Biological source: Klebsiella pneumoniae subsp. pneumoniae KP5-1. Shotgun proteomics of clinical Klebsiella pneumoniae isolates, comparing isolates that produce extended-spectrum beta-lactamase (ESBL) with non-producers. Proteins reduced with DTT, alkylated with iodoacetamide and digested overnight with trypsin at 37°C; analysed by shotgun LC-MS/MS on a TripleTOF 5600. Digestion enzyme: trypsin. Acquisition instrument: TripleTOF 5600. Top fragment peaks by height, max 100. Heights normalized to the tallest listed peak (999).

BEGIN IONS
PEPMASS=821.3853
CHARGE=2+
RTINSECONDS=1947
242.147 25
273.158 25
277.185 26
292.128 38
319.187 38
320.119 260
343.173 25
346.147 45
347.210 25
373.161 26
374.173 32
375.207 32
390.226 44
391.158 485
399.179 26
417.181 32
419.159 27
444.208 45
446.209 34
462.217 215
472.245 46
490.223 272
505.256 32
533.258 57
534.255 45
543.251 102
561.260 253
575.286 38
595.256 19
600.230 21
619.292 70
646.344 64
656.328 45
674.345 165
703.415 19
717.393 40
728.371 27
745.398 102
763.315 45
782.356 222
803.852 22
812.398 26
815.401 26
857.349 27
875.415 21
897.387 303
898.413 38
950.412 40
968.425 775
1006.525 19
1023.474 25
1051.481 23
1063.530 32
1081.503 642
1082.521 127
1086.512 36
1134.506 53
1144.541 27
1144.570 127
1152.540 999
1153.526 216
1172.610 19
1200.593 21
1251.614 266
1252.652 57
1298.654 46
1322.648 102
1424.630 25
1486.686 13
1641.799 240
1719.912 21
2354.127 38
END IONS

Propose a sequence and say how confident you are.
DGFAVAIADYNDATAK - 99%

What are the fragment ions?
242.147 → int(AVA)
292.128 → a3
319.187 → y3
320.119 → b3
390.226 → y4
391.158 → b4
490.223 → b5
505.256 → y5
533.258 → a6
543.251 → b6-H2O
561.260 → b6
619.292 → y6
646.344 → a7
656.328 → b7-H2O
674.345 → b7
782.356 → y7
897.387 → y8
950.412 → y9-H2O
968.425 → y9
1023.474 → b10
1081.503 → y10
1082.521 → y10 13C
1152.540 → y11
1153.526 → y11 13C
1251.614 → y12
1322.648 → y13
1424.630 → b14